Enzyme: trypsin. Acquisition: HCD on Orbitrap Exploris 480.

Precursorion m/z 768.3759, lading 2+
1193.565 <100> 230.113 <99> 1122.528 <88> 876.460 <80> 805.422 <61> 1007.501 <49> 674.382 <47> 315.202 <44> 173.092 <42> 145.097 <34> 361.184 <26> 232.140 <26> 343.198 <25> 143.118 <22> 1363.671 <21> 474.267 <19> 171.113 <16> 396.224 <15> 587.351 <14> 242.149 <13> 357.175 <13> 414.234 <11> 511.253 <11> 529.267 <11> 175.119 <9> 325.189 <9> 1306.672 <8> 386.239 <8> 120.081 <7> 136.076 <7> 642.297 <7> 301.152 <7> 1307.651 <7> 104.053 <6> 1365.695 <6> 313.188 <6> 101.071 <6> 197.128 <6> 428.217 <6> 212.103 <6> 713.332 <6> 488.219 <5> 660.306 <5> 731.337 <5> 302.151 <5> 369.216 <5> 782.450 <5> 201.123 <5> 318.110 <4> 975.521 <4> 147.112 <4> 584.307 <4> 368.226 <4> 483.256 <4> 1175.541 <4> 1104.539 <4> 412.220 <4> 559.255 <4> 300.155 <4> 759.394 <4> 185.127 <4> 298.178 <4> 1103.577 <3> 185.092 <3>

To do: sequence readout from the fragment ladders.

The 2+ precursor at m/z 768.3759 corresponds to a neutral mass of 1534.737 Da.

With water plus a proton (19.018) as the starting point, the y ladder from the C-terminus reads:
y1 175.119: +156.101 = R
y2 232.140: +57.021 = G
y3 361.184: +129.044 = E
y4 474.267: +113.083 = L/I
y5 587.351: +113.084 = L/I
y6 674.382: +87.031 = S
y7 805.422: +131.040 = M
y8 876.460: +71.038 = A
y9 1007.501: +131.041 = M
y10 1122.528: +115.027 = D
y11 1193.565: +71.037 = A
y13 1363.671: +170.106 = maybe A + V, or G + L/I; order not shown
How far from the last y ion to MH+? 172.07 = maybe A + T; order not shown

b series read N-terminus first; origin at a proton (1.007):
b2 173.092: +172.085 = maybe A + T; order not shown
b3 230.113: +57.021 = G
b4 343.198: +113.085 = L/I
b5 414.234: +71.036 = A
b6 529.267: +115.033 = D
b7 660.306: +131.039 = M
b8 731.337: +71.031 = A

Reading, N- to C-terminus: [172.085 Da]GLADMAMSLLEGR (unresolved stretches are given as masses). Leu and Ile weigh the same, so both are written L.

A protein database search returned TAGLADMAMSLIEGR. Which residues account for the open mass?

TA weighs 172.085, for the gap of 172.085.
Total: 1534.748 Da calculated, 1534.737 Da from the precursor.

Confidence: 0.99
Annotated peaks:
* 175.119 = y1
* 232.140 = y2
* 361.184 = y3
* 474.267 = y4
* 587.351 = y5
* 674.382 = y6
* 805.422 = y7
* 876.460 = y8
* 1007.501 = y9
* 1122.528 = y10
* 1193.565 = y11
* 1363.671 = y13
* 173.092 = b2
* 230.113 = b3
* 343.198 = b4
* 414.234 = b5
* 529.267 = b6
* 660.306 = b7
* 731.337 = b8
* 212.103 = b3-H2O
* 325.189 = b4-H2O
* 396.224 = b5-H2O
* 511.253 = b6-H2O
* 642.297 = b7-H2O
* 713.332 = b8-H2O
* 145.097 = a2
* 315.202 = a4
* 386.239 = a5
* 143.118 = internal-GL-CO
* 171.113 = internal-GL
* 185.127 = internal-LA
* 201.123 = internal-SL
* 242.149 = internal-AGL
* 300.155 = internal-LAD
* 313.188 = internal-AGLA
* 318.110 = internal-ADM
* 357.175 = internal-GLAD
* 104.053 = immonium M